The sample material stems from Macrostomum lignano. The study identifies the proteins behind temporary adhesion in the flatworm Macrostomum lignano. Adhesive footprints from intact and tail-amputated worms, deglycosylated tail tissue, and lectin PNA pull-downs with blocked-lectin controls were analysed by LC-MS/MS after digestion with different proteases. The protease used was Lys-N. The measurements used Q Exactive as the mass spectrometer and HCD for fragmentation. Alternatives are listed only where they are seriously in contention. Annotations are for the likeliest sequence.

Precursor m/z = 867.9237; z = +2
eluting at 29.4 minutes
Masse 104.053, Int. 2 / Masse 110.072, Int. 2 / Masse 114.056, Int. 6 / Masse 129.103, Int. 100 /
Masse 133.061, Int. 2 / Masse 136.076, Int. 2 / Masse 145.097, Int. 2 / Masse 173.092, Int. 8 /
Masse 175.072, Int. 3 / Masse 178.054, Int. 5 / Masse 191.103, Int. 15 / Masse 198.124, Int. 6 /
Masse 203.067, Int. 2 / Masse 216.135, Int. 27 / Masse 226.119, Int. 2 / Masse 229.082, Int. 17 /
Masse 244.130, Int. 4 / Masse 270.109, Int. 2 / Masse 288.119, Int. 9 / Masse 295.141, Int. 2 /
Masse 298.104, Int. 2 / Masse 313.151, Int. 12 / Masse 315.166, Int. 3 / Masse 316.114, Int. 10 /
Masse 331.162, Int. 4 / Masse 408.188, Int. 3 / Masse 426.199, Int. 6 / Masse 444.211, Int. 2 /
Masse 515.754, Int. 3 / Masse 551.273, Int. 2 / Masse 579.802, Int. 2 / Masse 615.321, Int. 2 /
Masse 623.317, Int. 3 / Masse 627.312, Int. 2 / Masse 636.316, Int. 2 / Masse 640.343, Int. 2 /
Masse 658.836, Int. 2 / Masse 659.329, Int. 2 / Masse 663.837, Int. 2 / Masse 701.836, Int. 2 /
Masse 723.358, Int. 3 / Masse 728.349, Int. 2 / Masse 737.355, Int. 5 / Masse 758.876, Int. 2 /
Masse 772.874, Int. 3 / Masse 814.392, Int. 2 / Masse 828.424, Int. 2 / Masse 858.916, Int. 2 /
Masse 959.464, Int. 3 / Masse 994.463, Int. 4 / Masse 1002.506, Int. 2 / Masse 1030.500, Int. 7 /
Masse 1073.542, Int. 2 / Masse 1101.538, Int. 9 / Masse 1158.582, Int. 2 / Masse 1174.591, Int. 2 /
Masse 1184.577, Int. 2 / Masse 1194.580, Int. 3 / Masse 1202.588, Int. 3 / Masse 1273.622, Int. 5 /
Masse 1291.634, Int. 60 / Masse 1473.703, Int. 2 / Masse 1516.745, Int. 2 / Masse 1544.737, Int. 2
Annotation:
- 191.103: y2+ +TA
- 994.463: y10+
- 1194.580: y12+ +SI
- 1291.634: y13+ +P
- 114.056: b1+ +[+42.0106]-A
- 229.082: b2+ +D
- 316.114: b3+ +S
- 444.211: b4+ +K
- 636.316: b12++
- 701.836: b13++ +M
- 1473.703: b14+ +A
- 737.355: b14++
- 1544.737: b15+ +A
- 772.874: b15++
- 173.092: y2-H2O+
- 244.130: y3-H2O+
- 315.166: y4-H2O+
- 1273.622: y13-H2O+
- 298.104: b3-H2O+
- 426.199: b4-H2O+
- 627.312: b12-H2O++
- 728.349: b14-H2O++
- 814.392: b16-H2O++
- 288.119: a3+
- 1516.745: a15+
- 858.916: precursor-H2O++
- 175.072: int. DS-CO
- 198.124: int. SK-H2O
- 203.067: int. DS
- 216.135: int. SK
- 313.151: int. DSK-H2O
- 331.162: int. DSK
- 640.343: int. PSIARD
- 104.053: imm M
Top hit: [+42.0106]-ADSKPSIARDSTMAATA
Estimated probability: 0.99
Other contenders: none
Chemical formula: C70H119N21O28S; Precursor mass error: +4.3 ppm; Share of listed intensity explained: 57%; Source protein: H15 domain-containing protein (A0A1I8G187); Location: 2-18; Taxon: Macrostomum lignano